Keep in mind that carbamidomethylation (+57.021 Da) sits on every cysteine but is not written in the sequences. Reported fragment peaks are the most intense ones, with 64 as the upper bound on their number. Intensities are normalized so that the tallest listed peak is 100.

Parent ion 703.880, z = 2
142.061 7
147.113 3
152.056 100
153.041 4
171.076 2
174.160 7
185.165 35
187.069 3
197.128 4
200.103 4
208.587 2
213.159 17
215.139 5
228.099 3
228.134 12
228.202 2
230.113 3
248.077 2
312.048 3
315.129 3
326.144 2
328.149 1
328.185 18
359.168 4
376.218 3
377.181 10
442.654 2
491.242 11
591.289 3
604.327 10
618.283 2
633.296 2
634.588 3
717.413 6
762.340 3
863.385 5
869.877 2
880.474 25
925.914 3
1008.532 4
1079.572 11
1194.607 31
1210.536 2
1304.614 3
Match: VLDAQYLLDTQK (prob. 0.99)
Chemical formula: C63H103N15O21
Monoisotopic mass: 1405.7453 Da
Backbone bonds with an ion: 9 of 11
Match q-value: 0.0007
Source protein: Putative H/ACA ribonucleoprotein complex subunit 4 (dkc-1, O17919)
Residues: 254-265
Species: Caenorhabditis elegans
Specificity: one end was not made by the enzyme
Labelled peaks: 185.165 is a2 | 1194.607 is y10 | 880.474 is y7 | 328.185 is b3 | 213.159 is b2 | 1079.572 is y9 | 491.242 is y4 | 604.327 is y5 | 717.413 is y6 | 1008.532 is y8 | 200.103 is int. AQ | 315.129 is int. DAQ | 230.113 is int. TQ | 187.069 is int. DA | 376.218 is y3 | 147.113 is y1

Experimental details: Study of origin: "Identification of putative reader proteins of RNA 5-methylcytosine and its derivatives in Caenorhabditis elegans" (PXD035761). The sample was obtained from Caenorhabditis elegans. Conditions of this sample: material: whole worm lysate, RNA bait pulldown; time: gravid adult; medium: NGM plates with E. coli HB101. Peptides were generated by digestion with trypsin. Mass spectrometer: Q Exactive. Peaks come from MaxQuant's processed lists, in which most multiply charged fragments are given as 1+.